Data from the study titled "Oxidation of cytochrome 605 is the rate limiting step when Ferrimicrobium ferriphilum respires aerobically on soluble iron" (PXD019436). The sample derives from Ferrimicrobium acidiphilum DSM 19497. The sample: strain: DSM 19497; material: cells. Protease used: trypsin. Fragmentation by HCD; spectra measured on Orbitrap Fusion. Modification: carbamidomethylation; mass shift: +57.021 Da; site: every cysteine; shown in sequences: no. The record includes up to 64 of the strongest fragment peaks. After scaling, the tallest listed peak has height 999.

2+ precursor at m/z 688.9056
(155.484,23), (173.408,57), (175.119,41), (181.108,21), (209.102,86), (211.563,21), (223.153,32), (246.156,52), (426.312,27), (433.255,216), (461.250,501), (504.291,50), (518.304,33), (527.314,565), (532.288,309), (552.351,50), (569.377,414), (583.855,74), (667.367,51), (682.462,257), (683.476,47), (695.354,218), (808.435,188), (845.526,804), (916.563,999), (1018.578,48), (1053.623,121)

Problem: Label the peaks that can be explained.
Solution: y1 at 175.119, internal HA-CO at 181.108, internal HA at 209.102, y2 at 246.156, a4 at 433.255, b4 at 461.250, a5 at 504.291, y9^2+ at 527.314, b5 at 532.288, y5-NH3 at 552.351, y5 at 569.377, y10^2+ at 583.855, y6 at 682.462, b6 at 695.354, b7 at 808.435, y7 at 845.526, y8 at 916.563, b9 at 1018.578, y9 at 1053.623

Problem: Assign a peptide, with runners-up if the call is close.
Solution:
* (-17.03)-QVIHAYLPLIAR (confidence 99%)

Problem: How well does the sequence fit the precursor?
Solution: The error is -0.7 ppm relative to the theoretical m/z of 688.9061.

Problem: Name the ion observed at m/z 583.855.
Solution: The identity of the m/z 583.855 peak is y10^2+: the last 10 residues (IHAYLPLIAR), charge 2+.

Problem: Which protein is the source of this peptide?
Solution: Spermatogenesis-associated protein 20-like TRX domain-containing protein (FEAC_24480, A0A0D8FU97), residues 566 to 577.

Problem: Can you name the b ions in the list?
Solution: b4, b5, b6, b7 and b9.